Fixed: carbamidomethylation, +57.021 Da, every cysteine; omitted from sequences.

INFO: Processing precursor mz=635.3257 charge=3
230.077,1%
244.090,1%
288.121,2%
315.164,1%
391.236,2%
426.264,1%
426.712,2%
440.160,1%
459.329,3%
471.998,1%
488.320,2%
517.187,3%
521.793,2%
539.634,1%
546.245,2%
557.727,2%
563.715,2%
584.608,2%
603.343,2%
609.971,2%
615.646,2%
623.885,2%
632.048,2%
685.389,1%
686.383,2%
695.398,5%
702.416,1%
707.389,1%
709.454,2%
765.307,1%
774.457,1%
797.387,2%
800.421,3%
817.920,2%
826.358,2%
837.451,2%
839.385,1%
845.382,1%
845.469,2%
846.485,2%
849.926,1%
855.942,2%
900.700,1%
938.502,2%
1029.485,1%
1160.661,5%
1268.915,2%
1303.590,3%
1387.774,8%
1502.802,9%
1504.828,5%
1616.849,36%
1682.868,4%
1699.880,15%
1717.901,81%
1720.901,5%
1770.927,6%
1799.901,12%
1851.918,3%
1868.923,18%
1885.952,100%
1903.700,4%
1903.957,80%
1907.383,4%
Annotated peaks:
y4 459.329
y8 845.469
y10 +TK(+86.04) 1160.661
y12 +QV 1387.774
y13 +D 1502.802
y14 +N 1616.849
y15 +T 1717.901
b3 +DAT 288.121
b5 +ND 517.187
y9-NH3^2+ 521.793
y12-H2O^2+ 685.389
y14-NH3^2+ 800.421
y15-H2O 1699.880
y16-H2O 1770.927
precursor 1903.957
Candidate: DATNDQVTK(+86.04)DAAEAIKK, probability 40%

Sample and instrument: The analysed material came from Mus musculus. The sample: material: kidney. The peptides come from proteins digested with trypsin. These spectra were measured on timsTOF Pro. Peaks come from MaxQuant's processed lists, in which most multiply charged fragments are given as 1+.